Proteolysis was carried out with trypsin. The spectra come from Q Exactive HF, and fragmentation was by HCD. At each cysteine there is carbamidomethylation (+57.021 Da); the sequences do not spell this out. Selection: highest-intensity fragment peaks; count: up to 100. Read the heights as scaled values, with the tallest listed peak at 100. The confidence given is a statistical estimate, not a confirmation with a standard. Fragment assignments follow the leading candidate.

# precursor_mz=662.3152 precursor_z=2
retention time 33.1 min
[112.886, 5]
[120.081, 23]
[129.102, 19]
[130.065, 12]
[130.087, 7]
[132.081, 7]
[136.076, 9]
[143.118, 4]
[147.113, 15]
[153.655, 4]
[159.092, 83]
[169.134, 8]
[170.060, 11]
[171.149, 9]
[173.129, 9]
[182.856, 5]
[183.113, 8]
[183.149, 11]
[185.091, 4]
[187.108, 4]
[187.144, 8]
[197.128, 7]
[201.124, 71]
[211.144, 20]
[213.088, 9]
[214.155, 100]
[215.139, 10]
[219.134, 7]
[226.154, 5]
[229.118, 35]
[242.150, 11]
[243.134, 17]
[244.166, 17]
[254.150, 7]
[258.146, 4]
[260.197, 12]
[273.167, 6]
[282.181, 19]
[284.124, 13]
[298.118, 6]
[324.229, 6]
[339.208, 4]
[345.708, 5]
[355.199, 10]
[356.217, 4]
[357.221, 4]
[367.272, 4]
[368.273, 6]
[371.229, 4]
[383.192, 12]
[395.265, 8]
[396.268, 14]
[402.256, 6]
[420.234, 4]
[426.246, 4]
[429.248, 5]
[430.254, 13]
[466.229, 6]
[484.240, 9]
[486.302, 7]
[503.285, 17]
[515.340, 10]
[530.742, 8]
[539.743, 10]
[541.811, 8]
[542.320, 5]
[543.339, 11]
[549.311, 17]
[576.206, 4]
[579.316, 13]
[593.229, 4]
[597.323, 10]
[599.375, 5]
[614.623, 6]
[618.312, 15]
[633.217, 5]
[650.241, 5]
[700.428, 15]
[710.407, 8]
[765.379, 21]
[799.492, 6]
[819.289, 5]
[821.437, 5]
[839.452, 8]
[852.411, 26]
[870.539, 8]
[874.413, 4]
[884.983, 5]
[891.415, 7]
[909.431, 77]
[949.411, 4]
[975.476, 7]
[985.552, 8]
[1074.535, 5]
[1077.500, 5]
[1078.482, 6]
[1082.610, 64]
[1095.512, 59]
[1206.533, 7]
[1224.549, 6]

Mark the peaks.
ion	m/z
y1	147.11
y2	260.20
y4	503.29
y5	618.31
y6	765.38
y6++	383.19
y7	852.41
y8	909.43
y9	1095.51
y10	1224.55
b2	229.12
y1-H2O	129.10
y1-NH3	130.09
y3-H2O	371.23
y8-H2O	891.42
y9-H2O	1077.50
y9-NH3	1078.48
y9-NH3++	539.74
y10-H2O	1206.53
a2	201.12
F immonium	120.08
W immonium	159.09

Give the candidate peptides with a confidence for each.
VEWGSFDNELK - 0.99